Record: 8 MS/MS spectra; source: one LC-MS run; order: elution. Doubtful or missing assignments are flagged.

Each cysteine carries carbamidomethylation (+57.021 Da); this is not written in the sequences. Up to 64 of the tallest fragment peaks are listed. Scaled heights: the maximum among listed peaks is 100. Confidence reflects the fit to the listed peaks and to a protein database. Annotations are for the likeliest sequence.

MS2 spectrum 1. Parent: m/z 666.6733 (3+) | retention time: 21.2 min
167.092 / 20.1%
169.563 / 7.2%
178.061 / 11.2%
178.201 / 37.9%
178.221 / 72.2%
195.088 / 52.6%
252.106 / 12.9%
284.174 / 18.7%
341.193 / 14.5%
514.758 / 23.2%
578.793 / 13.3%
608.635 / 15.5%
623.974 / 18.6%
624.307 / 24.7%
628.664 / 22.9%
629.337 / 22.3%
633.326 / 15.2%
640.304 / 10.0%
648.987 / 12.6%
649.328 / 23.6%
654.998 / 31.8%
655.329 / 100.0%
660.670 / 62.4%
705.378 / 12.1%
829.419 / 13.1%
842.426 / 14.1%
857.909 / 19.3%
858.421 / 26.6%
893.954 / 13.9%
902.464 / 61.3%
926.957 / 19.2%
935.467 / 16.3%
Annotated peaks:
284.174 → y2 +HK
341.193 → y3 +G
705.378 → y7
842.426 → y8 +H
902.464 → y17++
195.088 → b2 +GH
252.106 → b3 +G
514.758 → b10++
578.793 → b11++ +Q
829.419 → b16++
857.909 → b17++ +G
893.954 → y17-NH3++
167.092 → a2
660.670 → prec-H2O+++
First choice: GHGLGRGHQQQHGLGHGHK
Confidence: high, 90%
Formula: C83H128N36O23

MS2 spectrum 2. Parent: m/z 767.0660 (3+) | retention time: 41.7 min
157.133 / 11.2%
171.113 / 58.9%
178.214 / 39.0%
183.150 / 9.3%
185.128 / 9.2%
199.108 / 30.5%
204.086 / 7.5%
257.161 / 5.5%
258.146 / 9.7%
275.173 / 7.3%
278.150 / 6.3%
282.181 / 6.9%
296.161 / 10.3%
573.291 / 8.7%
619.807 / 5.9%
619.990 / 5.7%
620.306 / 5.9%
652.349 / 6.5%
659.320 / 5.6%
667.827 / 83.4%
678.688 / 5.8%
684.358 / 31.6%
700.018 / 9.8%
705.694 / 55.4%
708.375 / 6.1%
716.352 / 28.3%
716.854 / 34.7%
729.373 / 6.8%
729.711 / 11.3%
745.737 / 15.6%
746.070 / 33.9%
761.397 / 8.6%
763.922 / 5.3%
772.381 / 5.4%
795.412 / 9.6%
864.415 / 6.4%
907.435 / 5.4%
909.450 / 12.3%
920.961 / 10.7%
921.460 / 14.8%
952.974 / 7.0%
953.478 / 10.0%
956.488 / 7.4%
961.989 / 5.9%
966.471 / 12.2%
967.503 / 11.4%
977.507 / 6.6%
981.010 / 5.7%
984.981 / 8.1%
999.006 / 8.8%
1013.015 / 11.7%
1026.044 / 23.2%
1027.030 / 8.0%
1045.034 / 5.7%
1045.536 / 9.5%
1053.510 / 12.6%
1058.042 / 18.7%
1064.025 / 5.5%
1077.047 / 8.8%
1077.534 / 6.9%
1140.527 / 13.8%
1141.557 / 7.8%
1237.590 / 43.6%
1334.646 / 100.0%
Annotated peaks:
275.173 → y2 +QK
795.412 → y14++
952.974 → y17++ +AED
1058.042 → y19++ +PL
705.694 → y19+++
729.373 → y20+++ +A
185.128 → b2 +LA
282.181 → b3 +P
956.488 → b18++
1013.015 → b19++ +L
1077.047 → b20++ +Q
257.161 → y2-H2O
258.146 → y2-NH3
772.381 → y7-NH3
1026.044 → y19-CH4SO++
1053.510 → b10-NH3
157.133 → a2
745.737 → prec-CH4SO+++
761.397 → prec-NH3+++
729.711 → y20+++ iso1
746.070 → prec-CH4SO+++ iso1
953.478 → y17++ iso1
First choice: LAPLAEDM[Oxidation]RGNLRGNTEGLQK
Confidence: high, 90%
Formula: C95H163N31O33S

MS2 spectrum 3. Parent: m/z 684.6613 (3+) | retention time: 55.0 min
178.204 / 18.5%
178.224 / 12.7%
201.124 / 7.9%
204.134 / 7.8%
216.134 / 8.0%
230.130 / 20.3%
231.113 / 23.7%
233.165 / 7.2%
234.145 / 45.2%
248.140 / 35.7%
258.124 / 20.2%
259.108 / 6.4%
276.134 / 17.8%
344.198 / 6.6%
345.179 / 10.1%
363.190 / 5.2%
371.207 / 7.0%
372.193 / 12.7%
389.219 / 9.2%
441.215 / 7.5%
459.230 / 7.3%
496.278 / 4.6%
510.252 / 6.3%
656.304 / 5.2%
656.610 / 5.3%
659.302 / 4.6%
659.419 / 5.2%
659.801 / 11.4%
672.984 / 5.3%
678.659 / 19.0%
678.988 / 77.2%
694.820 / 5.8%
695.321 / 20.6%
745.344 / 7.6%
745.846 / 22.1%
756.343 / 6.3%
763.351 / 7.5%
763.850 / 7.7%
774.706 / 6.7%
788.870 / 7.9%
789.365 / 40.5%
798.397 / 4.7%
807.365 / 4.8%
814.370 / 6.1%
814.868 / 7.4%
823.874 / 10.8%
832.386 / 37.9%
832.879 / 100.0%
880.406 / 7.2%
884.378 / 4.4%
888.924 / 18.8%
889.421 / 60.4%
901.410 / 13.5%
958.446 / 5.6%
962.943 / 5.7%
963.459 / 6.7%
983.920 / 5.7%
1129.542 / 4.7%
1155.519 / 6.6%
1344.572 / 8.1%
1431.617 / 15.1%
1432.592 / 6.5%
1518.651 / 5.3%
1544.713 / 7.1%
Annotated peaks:
234.145 → y2 +SK
363.190 → y3 +E
510.252 → y4 +F
659.302 → y11++
694.820 → y12++ +A
745.344 → y13++ +T
788.870 → y14++ +S
832.386 → y15++ +S
888.924 → y16++ +I
276.134 → b2 +QF
389.219 → b3 +I
216.134 → y2-H2O
345.179 → y3-H2O
823.874 → y15-NH3++
258.124 → b2-H2O
259.108 → b2-NH3
371.207 → b3-H2O
372.193 → b3-NH3
459.230 → b4-NH3
880.406 → b8-H2O
763.351 → b14-NH3++
901.410 → b16-NH3++
248.140 → a2
678.659 → prec-H2O+++
678.988 → prec-NH3+++
201.124 → IS internal
763.850 → b14-NH3++ iso1
First choice: QFISSTAYNREGSTFESK
Confidence: very high, 99%
Formula: C89H134N24O32

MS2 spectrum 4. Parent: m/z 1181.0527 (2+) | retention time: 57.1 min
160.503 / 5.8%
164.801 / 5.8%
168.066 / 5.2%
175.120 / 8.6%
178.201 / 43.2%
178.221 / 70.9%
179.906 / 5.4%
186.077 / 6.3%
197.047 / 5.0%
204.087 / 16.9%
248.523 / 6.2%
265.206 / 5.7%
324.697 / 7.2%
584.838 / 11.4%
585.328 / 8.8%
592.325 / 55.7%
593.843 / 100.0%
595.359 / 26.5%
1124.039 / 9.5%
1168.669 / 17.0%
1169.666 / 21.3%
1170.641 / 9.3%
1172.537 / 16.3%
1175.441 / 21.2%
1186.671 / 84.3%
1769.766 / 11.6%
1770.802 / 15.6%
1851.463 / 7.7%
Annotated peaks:
175.120 → y1 +R
592.325 → y5
1186.671 → y10
593.843 → y10++
1175.441 → b10
1769.766 → b15
1168.669 → y10-H2O
1169.666 → y10-NH3
584.838 → y10-H2O++
585.328 → y10-NH3++
1172.537 → prec-NH3++
595.359 → PRLID internal
First choice: DTEDQEDQVDPRLIDGKMTR
Confidence: low, 60%

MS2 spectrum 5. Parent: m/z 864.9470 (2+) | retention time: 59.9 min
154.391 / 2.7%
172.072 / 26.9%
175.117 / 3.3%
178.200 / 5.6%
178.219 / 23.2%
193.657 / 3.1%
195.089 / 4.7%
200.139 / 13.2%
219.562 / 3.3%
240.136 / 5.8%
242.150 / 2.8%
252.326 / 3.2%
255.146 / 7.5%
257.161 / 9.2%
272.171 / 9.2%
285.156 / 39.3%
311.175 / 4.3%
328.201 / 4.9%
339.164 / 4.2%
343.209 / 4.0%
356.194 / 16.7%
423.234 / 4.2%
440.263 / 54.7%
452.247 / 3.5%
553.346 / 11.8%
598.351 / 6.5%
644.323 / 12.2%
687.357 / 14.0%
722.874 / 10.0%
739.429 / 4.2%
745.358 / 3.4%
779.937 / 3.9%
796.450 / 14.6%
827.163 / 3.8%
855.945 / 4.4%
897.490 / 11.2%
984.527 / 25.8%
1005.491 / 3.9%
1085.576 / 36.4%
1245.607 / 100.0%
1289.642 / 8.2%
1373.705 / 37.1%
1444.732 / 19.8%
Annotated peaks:
175.117 → y1 +R
272.171 → y2 +P
343.209 → y3 +A
440.263 → y4 +P
553.346 → y5 +I
739.429 → y6 +W
796.450 → y7 +G
897.490 → y8 +T
984.527 → y9 +S
1085.576 → y10 +T
1245.607 → y11 +C
1373.705 → y12 +K
687.357 → y12++
1444.732 → y13 +A
722.874 → y13++
172.072 → b2 +GN
285.156 → b3 +I
356.194 → b4 +A
644.323 → b6 +KC
745.358 → b7 +T
1289.642 → b12
255.146 → y2-NH3
423.234 → y4-NH3
339.164 → b4-NH3
257.161 → a3
328.201 → a4
855.945 → prec-H2O++
200.139 → AK internal
First choice: GNIAKCTSTGWIPAPR
Confidence: very high, 99%
Formula: C75H121N23O22S

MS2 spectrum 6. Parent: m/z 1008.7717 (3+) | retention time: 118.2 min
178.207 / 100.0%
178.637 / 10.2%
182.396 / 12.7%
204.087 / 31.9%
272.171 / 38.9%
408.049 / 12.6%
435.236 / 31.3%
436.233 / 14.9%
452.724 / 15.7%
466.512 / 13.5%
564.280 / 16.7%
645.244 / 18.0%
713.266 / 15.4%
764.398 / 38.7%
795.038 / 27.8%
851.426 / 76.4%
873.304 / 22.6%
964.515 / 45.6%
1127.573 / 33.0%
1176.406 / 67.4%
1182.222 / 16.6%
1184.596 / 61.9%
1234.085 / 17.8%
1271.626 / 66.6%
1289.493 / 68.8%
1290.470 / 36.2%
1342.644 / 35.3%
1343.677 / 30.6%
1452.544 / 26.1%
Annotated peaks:
272.171 → y2 +PR
435.236 → y3 +Y
564.280 → y4 +E
764.398 → y6 +SL
851.426 → y7 +S
964.515 → y8 +I
1127.573 → y9 +Y
1184.596 → y10 +G
1271.626 → y11 +S
1342.644 → y12 +A
713.266 → b6
873.304 → b7 +C
1176.406 → b10 +SSE
1289.493 → b11 +L
645.244 → b11++
1452.544 → b12 +Y
First choice: HSCQAECSSELYTEASGYISSLEYPR
Confidence: very high, 99%
Formula: C127H190N34O48S2

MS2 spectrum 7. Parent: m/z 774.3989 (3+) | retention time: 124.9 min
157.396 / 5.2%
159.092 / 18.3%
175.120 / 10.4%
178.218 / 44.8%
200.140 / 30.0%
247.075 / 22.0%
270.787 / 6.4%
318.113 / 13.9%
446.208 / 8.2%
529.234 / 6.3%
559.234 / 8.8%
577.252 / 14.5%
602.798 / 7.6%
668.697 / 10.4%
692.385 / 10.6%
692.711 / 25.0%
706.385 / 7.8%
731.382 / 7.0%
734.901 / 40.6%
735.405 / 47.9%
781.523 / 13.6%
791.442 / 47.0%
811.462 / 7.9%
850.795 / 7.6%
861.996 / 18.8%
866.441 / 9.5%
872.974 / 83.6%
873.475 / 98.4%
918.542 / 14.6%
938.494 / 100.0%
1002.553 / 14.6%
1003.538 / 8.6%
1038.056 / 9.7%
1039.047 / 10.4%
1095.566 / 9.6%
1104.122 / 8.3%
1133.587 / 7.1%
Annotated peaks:
175.120 → y1 +R
706.385 → y11++
734.901 → y12++ +G
791.442 → y13++ +L
872.974 → y14++ +Y
938.494 → y15++ +M
1002.553 → y16++ +K
668.697 → y16+++
1038.056 → y17++ +A
1095.566 → y18++ +D
247.075 → b2 +MD
318.113 → b3 +A
446.208 → b4 +K
577.252 → b5 +M
559.234 → b5-H2O
200.140 → AK internal
735.405 → y12++ iso1
873.475 → y14++ iso1
First choice: MDAKMYLGYEYITAIRNLR
Confidence: very high, 99%
Formula: C104H165N27O29S2

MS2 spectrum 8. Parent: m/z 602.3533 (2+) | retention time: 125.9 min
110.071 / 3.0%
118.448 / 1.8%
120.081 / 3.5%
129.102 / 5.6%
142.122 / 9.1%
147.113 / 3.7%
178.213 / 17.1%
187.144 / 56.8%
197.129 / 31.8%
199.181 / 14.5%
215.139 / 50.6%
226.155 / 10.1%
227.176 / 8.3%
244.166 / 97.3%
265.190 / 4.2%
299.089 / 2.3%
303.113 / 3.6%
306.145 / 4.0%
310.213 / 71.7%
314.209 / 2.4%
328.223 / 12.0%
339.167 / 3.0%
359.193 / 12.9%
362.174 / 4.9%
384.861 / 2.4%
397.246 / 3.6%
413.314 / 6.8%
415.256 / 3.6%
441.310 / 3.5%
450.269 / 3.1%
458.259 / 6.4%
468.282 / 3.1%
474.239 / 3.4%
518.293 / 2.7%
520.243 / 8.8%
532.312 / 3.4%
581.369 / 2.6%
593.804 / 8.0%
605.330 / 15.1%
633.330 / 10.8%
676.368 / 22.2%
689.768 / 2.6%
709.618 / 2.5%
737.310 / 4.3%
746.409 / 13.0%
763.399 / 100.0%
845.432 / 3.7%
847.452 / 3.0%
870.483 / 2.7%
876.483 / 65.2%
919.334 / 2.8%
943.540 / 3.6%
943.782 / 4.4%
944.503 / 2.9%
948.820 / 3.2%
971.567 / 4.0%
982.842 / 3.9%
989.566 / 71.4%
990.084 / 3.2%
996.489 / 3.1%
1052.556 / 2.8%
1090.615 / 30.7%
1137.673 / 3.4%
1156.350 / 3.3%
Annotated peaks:
147.113 → y1 +K
244.166 → y2 +P
359.193 → y3 +D
458.259 → y4 +V
605.330 → y5 +F
676.368 → y6 +A
763.399 → y7 +S
876.483 → y8 +L
989.566 → y9 +L
1090.615 → y10 +T
215.139 → b2 +IT
328.223 → b3 +L
441.310 → b4 +L
129.102 → y1-H2O
226.155 → y2-H2O
197.129 → b2-H2O
310.213 → b3-H2O
581.369 → b6-H2O
187.144 → a2
413.314 → a4
199.181 → LL-CO internal
227.176 → LL internal
306.145 → SAF internal
314.209 → LLS internal
362.174 → FVD internal
415.256 → TLLS internal
120.081 → immonium F
First choice: ITLLSAFVDPK
Confidence: very high, 99%
Formula: C57H94N12O16

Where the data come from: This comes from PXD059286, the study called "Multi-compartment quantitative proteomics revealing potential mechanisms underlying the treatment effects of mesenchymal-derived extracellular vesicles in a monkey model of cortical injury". The sample analysed here came from Macaca mulatta. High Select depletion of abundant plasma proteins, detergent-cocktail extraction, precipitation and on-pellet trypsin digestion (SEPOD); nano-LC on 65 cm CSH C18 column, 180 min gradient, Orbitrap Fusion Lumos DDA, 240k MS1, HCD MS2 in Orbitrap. Conditions of this sample: material: depleted plasma; health: cortical injury of primary motor cortex; time: 14 days after injury (before second infusion). Protease for the digest: trypsin. Fragmentation was carried out by HCD, with Orbitrap Fusion Lumos as the instrument.